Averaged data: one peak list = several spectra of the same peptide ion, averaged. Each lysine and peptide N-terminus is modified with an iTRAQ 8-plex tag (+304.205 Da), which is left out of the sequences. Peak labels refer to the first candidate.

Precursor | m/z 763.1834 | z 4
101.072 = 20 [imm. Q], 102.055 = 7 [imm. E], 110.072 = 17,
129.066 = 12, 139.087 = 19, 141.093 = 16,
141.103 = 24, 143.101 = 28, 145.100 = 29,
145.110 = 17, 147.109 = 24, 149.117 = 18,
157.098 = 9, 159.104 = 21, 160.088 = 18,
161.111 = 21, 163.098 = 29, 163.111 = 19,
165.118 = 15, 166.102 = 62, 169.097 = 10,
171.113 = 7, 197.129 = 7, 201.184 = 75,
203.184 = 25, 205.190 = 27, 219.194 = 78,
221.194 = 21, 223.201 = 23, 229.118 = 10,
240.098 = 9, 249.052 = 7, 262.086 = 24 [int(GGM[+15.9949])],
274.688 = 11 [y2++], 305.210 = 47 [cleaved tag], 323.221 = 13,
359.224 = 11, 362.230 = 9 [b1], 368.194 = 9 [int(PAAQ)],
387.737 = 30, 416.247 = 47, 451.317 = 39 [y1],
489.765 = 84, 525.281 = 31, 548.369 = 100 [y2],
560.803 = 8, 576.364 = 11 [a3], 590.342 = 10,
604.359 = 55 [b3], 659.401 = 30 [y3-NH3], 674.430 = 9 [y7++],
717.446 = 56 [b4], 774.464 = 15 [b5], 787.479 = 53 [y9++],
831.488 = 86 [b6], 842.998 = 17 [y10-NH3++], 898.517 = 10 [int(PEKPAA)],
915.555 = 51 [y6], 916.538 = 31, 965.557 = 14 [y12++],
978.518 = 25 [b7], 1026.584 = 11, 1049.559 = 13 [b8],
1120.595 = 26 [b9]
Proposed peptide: GEILGGM[+15.9949]AAVEQPEKPAAQPK (confidence 99%)
Calculated monoisotopic mass: 3048.7046 Da | Intensity explained: 43% | Cleavages seen: 13 of 20 | Source protein: Small ribosomal subunit protein uS3 (rpsC, P0A7V3) | Residues: 205-225 | Organism: Escherichia coli

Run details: The sample is from Escherichia coli. Dissociation method: HCD.